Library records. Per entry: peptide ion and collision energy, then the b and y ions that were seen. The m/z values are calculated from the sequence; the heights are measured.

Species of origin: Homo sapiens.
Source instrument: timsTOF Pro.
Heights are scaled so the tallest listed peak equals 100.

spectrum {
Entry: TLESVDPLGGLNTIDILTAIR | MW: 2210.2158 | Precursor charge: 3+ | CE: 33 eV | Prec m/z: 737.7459
431.214 | 67 <b4>;
460.288 | 68 <y4>;
530.282 | 82 <b5>;
573.372 | 46 <y5>;
645.309 | 100 <b6>;
686.456 | 69 <y6>;
742.362 | 45 <b7>;
783.964 | 48 <y15++>;
801.483 | 77 <y7>;
841.478 | 66 <y16++>;
969.489 | 69 <b10>;
1015.615 | 43 <y9>;
1129.658 | 40 <y10>;
1297.663 | 46 <b13>;
1525.774 | 65 <b15>
}

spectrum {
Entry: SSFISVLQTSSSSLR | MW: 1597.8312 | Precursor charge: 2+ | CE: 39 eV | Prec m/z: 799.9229
322.140 | 30 <b3>;
435.224 | 53 <b4>;
462.267 | 55 <y4>;
522.256 | 45 <b5>;
549.299 | 24 <y5>;
621.324 | 46 <b6>;
636.331 | 67 <y6>;
734.408 | 33 <b7>;
737.379 | 52 <y7>;
862.467 | 36 <b8>;
865.437 | 33 <y8>;
963.515 | 35 <b9>;
978.521 | 100 <y9>;
1077.590 | 30 <y10>;
1164.622 | 51 <y11>;
1224.611 | 14 <b12>;
1277.706 | 24 <y12>
}

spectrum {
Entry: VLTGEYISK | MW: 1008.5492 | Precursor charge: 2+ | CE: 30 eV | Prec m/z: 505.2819
234.145 | 59 <y2>;
347.229 | 56 <y3>;
510.292 | 51 <y4>;
639.335 | 21 <y5>;
663.335 | 34 <b6>;
696.356 | 32 <y6>;
797.404 | 100 <y7>;
910.488 | 25 <y8>
}

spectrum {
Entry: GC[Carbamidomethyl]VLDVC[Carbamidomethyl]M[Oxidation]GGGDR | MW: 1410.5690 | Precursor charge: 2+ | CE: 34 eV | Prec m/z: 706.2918
218.059 | 75 <b2>;
317.128 | 64 <b3>;
404.189 | 58 <y4>;
461.210 | 35 <y5>;
545.239 | 36 <b5>;
608.246 | 55 <y6>;
644.307 | 10 <b6>;
768.276 | 94 <y7>;
804.338 | 62 <b7>;
867.345 | 100 <y8>;
982.372 | 71 <y9>;
1095.456 | 33 <y10>;
1194.524 | 42 <y11>
}

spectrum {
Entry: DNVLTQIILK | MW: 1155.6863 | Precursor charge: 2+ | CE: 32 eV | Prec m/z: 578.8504
230.077 | 93 <b2>;
486.365 | 100 <y4>;
614.424 | 58 <y5>;
715.471 | 55 <y6>;
828.555 | 71 <y7>;
927.624 | 65 <y8>
}

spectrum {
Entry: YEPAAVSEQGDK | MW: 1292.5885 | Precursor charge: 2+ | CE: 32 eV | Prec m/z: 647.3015
293.113 | 21 <b2>;
319.161 | 100 <y3>;
447.220 | 94 <y4>;
532.240 | 42 <b5>;
576.262 | 42 <y5>;
663.294 | 61 <y6>;
762.363 | 93 <y7>;
833.400 | 69 <y8>;
904.437 | 81 <y9>;
1001.490 | 66 <y10>
}

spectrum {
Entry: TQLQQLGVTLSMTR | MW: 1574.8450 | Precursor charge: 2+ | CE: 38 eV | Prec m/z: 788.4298
230.114 | 28 <b2>;
343.198 | 100 <b3>;
407.207 | 43 <y3>;
471.256 | 41 <b4>;
494.239 | 43 <y4>;
599.315 | 25 <b5>;
607.323 | 31 <y5>;
708.371 | 63 <y6>;
712.399 | 36 <b6>;
769.420 | 5 <b7>;
807.439 | 33 <y7>;
864.461 | 62 <y8>;
977.545 | 41 <y9>;
1082.620 | 12 <b10>;
1105.603 | 17 <y10>;
1233.662 | 29 <y11>;
1346.746 | 4 <y12>
}